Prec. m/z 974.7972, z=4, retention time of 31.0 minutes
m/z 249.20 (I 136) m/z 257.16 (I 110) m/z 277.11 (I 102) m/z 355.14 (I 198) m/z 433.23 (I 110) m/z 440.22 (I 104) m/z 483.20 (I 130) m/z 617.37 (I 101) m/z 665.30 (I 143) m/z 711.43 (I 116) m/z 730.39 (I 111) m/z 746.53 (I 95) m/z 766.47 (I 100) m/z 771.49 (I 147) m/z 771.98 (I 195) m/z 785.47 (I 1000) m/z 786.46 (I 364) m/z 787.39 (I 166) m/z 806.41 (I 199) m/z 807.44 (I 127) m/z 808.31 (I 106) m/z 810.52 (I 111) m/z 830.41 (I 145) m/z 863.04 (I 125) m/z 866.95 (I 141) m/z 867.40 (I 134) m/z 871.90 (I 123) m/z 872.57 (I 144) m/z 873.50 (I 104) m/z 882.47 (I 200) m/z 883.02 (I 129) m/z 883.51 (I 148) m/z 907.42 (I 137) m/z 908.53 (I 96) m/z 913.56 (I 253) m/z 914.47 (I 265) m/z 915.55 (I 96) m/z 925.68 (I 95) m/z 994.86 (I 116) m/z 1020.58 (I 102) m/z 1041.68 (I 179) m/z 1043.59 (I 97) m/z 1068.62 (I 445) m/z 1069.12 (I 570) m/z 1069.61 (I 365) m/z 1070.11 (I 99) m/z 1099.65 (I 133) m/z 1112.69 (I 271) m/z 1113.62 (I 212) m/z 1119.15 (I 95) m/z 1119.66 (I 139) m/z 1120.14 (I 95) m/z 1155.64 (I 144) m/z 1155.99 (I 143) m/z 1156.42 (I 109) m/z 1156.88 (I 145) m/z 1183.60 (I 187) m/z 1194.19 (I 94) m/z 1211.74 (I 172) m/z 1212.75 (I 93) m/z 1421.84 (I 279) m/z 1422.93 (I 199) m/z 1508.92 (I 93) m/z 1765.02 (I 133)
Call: VAFDPEQKPLHGVLKTPTSSPASSPLVAKKPLTTTPR, probability 90%
Mods: none
Elemental formula: C176H291N47O52
Precursor mass error: +0.7 ppm
Matched intensity: 43%
Backbone bonds with an ion: 12 of 36
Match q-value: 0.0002
Protein: Ribosomal RNA processing protein 1 homolog B (RRP1B, Q14684)
Protein positions: 713-749
Organism: Homo sapiens
Precursor neutral mass: 3895.160 Da
Residues whose order the peaks leave open: V1-D4, P5-K8, P9-L14, P17-S23, P25-L26, P31-R37
Interpreted peaks:
m/z 249.20 (I 136)[unknown] m/z 257.16 (I 110)[unknown] m/z 277.11 (I 102)[unknown] m/z 355.14 (I 198)[y_3-H2O] m/z 433.23 (I 110)[b_4] m/z 440.22 (I 104)[unknown] m/z 483.20 (I 130)[unknown] m/z 617.37 (I 101)[unknown] m/z 665.30 (I 143)[unknown] m/z 711.43 (I 116)[y_13²⁺] m/z 730.39 (I 111)[unknown] m/z 746.53 (I 95)[unknown] m/z 766.47 (I 100)[b_14²⁺] m/z 771.49 (I 147)[unknown] m/z 771.98 (I 195)[unknown] m/z 785.47 (I 1000)[y_7] m/z 786.46 (I 364)[y_7 iso1] m/z 787.39 (I 166)[unknown] m/z 806.41 (I 199)[unknown] m/z 807.44 (I 127)[unknown] m/z 808.31 (I 106)[unknown] m/z 810.52 (I 111)[unknown] m/z 830.41 (I 145)[b_15²⁺] m/z 863.04 (I 125)[unknown] m/z 866.95 (I 141)[unknown] m/z 867.40 (I 134)[unknown] m/z 871.90 (I 123)[unknown] m/z 872.57 (I 144)[unknown] m/z 873.50 (I 104)[unknown] m/z 882.47 (I 200)[unknown] m/z 883.02 (I 129)[unknown] m/z 883.51 (I 148)[unknown] m/z 907.42 (I 137)[unknown] m/z 908.53 (I 96)[unknown] m/z 913.56 (I 253)[y_8] m/z 914.47 (I 265)[unknown] m/z 915.55 (I 96)[unknown] m/z 925.68 (I 95)[unknown] m/z 994.86 (I 116)[y_29³⁺] m/z 1020.58 (I 102)[unknown] m/z 1041.68 (I 179)[y_9] m/z 1043.59 (I 97)[unknown] m/z 1068.62 (I 445)[y_21²⁺] m/z 1069.12 (I 570)[unknown] m/z 1069.61 (I 365)[unknown] m/z 1070.11 (I 99)[unknown] m/z 1099.65 (I 133)[unknown] m/z 1112.69 (I 271)[y_10] m/z 1113.62 (I 212)[y_10 iso1] m/z 1119.15 (I 95)[y_22²⁺] m/z 1119.66 (I 139)[unknown] m/z 1120.14 (I 95)[unknown] m/z 1155.64 (I 144)[y_33³⁺] m/z 1155.99 (I 143)[unknown] m/z 1156.42 (I 109)[unknown] m/z 1156.88 (I 145)[unknown] m/z 1183.60 (I 187)[y_23²⁺] m/z 1194.19 (I 94)[unknown] m/z 1211.74 (I 172)[y_11] m/z 1212.75 (I 93)[y_11 iso1] m/z 1421.84 (I 279)[y_13] m/z 1422.93 (I 199)[y_13 iso1] m/z 1508.92 (I 93)[y_14] m/z 1765.02 (I 133)[unknown]

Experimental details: Organism of origin: Homo sapiens. Recorded for this sample: strain: HEK293A; material: cells; genotype: co-transfected NTD-RRP1B and CTD-PP1g split TurboID; treatment: biotin labeling; time: 4 h biotin labeling; extract: streptavidin affinity purification, on-bead digestion. Protein cleavage by trypsin. Instrument = LTQ Orbitrap; fragmentation = HCD. MS2 resolution: low (0.5 m/z tolerance).